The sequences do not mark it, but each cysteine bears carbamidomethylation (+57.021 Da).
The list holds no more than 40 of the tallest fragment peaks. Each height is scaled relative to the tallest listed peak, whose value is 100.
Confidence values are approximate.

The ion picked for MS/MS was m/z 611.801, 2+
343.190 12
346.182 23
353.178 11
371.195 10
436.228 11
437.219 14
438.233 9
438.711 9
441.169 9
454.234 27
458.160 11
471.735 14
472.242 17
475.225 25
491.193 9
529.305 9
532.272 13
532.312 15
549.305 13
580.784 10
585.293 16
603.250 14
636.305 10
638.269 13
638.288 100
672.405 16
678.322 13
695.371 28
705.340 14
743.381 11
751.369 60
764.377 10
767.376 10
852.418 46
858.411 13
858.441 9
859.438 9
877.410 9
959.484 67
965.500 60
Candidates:
- EQLTIYEGNR, firm
PTMs: none; Chemical formula: C52H83N15O19; Backbone bonds with an ion: 6 of 9; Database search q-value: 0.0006; Source protein: Transcription regulator TrmB N-terminal domain-containing protein (NEF87_003778, A0ABY6HVX3); Protein positions: 122-131; Species: Candidatus Lokiarchaeum; Observed mass: 1221.587 Da; Order not fixed by the main ion series: E1-Q2, G8-R10
Matched peaks: 346.182 -> y3; 353.178 -> b3-H2O; 371.195 -> b3; 454.234 -> b4-H2O; 472.242 -> b4; 475.225 -> y4; 638.288 -> y5; 751.369 -> y6; 852.418 -> y7; 965.500 -> y8

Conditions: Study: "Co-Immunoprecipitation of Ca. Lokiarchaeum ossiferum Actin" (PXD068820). Sample origin: Candidatus Lokiarchaeum ossiferum. Sample details: material: formaldehyde-crosslinked cell lysate; treatment: IgG beads (control); extract: immunoprecipitation, on-bead digest. enzyme=trypsin. MS instrument: timsTOF HT.